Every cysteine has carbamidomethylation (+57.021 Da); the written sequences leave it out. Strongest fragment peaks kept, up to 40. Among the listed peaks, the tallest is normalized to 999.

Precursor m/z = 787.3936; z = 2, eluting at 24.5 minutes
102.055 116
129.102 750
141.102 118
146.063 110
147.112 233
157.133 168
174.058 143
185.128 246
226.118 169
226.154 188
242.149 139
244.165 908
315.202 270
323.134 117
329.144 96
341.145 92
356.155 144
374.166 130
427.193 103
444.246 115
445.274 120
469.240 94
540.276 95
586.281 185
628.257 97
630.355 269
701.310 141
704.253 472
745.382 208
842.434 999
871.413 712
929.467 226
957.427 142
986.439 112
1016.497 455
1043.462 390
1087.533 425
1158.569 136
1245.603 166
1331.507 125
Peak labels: y1 147.112, y4 445.274, y6 630.355, y7 745.382, y8 842.434, y9 929.467, y10 1016.497, y11 1087.533, y12 1158.569, y13 1245.603, b2 185.128, b3 242.149, y1-H2O 129.102, b6-H2O 469.240, b7-H2O 540.276, a2 157.133
Possible peptides:
  LAGSSAASSPN[Deamidated]GQGLQK - 0.99
Mods: deamidation on N11
Chemical formula: C64H108N20O26
Monoisotopic mass: 1572.7744 Da
Mass error: -1.1 ppm
Protein: Zinc finger protein 423 (ZNF423, Q2M1K9)
Protein positions: 1046-1062
Protein's organism: Homo sapiens
Order not shown by the fragments: L1-A2, G12-Q13, G14-Q16

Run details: The sample was obtained from Homo sapiens. Experimental condition: method: strong cation exchange fractionation; extract: strong cation exchange peptide fraction; fraction: SCX fraction 2. Digestion enzyme: trypsin. Fragmentation mode: HCD.